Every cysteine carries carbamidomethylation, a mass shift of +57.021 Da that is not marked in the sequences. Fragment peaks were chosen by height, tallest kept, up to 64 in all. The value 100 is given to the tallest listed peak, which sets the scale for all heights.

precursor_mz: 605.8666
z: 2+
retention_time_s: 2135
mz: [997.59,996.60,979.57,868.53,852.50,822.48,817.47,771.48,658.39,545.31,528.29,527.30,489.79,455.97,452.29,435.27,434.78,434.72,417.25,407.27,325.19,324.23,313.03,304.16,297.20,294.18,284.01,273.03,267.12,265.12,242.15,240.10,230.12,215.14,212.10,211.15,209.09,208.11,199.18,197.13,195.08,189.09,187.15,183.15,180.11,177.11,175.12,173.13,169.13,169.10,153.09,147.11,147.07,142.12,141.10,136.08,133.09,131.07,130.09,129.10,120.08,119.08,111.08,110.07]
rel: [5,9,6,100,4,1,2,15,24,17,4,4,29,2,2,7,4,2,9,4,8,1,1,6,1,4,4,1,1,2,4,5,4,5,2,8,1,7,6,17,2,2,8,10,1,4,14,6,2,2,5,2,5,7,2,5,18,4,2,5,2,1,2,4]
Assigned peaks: 175.12 [y1 +R], 304.16 [y2 +E], 417.25 [y3 +I], 545.31 [y4 +Q], 658.39 [y5 +I], 771.48 [y6 +I], 868.53 [y7 +P], 996.60 [y8 +Q], 215.14 [b2 +IT], 527.30 [y4-H2O], 528.29 [y4-NH3], 979.57 [y8-NH3], 489.79 [y8-H2O^2], 197.13 [b2-H2O], 325.19 [b3-H2O], 187.15 [a2], 183.15 [PI-CO internal], 211.15 [PI internal], 212.10 [TQ-H2O internal], 230.12 [TQ internal], 242.15 [IQ internal], 324.23 [PII internal], 452.29 [QPII internal]
What it could be:
  ITQPIIQIER (almost certain)
Chemical formula: C54H95N15O16 | Precursor error: +8.7 ppm | Explained intensity: 68% | Species: Homo sapiens | Observed mass: 1209.719 Da | Order not shown by the fragments: I1-T2

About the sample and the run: Organism: Homo sapiens. The fragments were produced by HCD.